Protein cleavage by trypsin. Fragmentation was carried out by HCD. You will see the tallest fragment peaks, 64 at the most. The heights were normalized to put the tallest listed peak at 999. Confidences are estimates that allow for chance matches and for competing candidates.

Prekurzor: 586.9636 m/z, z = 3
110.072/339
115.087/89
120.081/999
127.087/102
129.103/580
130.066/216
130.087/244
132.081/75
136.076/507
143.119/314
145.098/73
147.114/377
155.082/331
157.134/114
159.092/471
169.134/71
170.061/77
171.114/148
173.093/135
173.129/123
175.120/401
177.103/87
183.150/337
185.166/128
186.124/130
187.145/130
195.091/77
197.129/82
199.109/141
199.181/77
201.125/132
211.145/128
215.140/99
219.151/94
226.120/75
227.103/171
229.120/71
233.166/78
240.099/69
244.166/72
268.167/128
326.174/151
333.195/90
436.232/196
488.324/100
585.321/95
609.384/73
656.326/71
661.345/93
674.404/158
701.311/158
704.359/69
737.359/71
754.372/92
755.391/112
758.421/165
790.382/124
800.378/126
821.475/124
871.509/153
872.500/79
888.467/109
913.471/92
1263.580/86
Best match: ATIPLDMESDAHFLAK [strong]
PTMs: none
Elemental formula: C78H123N19O25S
Theoretical neutral mass: 1757.8658 Da
Error: +1.8 ppm
Backbone bonds with an ion: 5 of 15
Measured neutral mass: 1757.869 Da
Residues whose order the peaks leave open: A1-T2, P4-L5, D6-E8, S9-A15
Annotation: 110.072 is H immonium, 120.081 is F immonium, 129.103 is y1-18, 130.087 is y1-17, 145.098 is a2, 147.114 is y1, 155.082 is b2-18, 173.093 is b2, 201.125 is y2-17, 268.167 is b3-18, 326.174 is int(PLD), 737.359 is y13^2, 888.467 is y8, 1263.580 is y11